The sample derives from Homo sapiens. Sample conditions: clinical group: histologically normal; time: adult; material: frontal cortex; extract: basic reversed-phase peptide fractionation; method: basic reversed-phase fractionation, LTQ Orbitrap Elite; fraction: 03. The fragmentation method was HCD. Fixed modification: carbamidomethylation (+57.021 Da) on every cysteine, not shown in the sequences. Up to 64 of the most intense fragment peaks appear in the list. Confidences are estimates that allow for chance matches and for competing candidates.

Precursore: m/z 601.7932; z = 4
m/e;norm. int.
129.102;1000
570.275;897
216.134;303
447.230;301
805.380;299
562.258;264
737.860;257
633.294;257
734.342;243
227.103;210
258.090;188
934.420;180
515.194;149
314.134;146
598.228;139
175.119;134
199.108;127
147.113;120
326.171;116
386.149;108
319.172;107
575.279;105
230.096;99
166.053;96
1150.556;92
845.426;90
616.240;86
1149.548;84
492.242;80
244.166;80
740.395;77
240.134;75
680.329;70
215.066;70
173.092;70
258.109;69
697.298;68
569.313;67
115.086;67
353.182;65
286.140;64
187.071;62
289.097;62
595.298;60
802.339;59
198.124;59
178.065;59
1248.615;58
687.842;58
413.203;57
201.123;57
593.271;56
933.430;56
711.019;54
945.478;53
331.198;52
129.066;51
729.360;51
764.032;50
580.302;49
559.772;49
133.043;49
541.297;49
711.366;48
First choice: PCQETVSKPEVSKEATADQGSR
Conf.: 0.99
Could also be: none in contention
Mods: only the fixed ones | Error: +4.2 ppm | Share of listed intensity explained: 58% | Protein: Proline-rich transmembrane protein 2 (PRRT2, Q7Z6L0) | Organism: Homo sapiens | Precursor neutral mass: 2403.144 Da
Identified fragments: immonium C(cam) (133.043), internal AT (173.092), y1 (175.119), internal AD (187.071), internal SK-H2O (198.124), internal PE-CO (199.108), internal TV (201.123), internal SK (216.134), internal PE (227.103), a2 (230.096), b2 (258.090), internal QE (258.109), internal CQ (289.097), y3 (319.172), internal PEV (326.171), b3 (386.149), internal PEVS (413.203), y4 (447.230), y14(3+) (492.242), b4 (515.194), internal PEVSK (541.297), y5 (562.258), y11(2+) (575.279), b5-H2O (598.228), b5 (616.240), y6 (633.294), y13-H2O(2+) (680.329), b6-H2O (697.298), y7 (734.342), y14(2+) (737.860), b7 (802.339), y8 (805.380), y16(2+) (845.426), y9 (934.420), y18(2+) (945.478), y11 (1149.548), y11 isotope (1150.556), y12 (1248.615)